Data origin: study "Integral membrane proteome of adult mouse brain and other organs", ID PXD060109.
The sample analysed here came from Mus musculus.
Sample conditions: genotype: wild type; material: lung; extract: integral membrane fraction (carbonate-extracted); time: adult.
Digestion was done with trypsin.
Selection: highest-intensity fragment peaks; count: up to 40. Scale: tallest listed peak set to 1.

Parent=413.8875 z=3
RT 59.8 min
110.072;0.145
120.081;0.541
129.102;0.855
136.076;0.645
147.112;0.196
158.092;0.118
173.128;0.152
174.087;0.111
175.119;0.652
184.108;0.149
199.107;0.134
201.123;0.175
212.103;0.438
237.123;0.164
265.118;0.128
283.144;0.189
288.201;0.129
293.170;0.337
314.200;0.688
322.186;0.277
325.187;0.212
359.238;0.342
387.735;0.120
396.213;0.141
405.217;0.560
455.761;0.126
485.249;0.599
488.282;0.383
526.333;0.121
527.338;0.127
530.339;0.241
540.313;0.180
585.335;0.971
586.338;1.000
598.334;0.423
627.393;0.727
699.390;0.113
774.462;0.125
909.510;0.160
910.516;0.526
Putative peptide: NSTYFPGK(+57.02)LR
Reliability: 0.75
Alternatives: another sequence or form 0.25
Measured neutral mass: 1238.641 Da
Marked peaks: F immonium at 120.081; Y immonium at 136.076; y1-NH3 at 158.092; a2 at 174.087; y1 at 175.119; y2 at 288.201; y5++ at 314.200; y6++ at 387.735; y4 at 530.339; y5 at 627.393; y6 at 774.462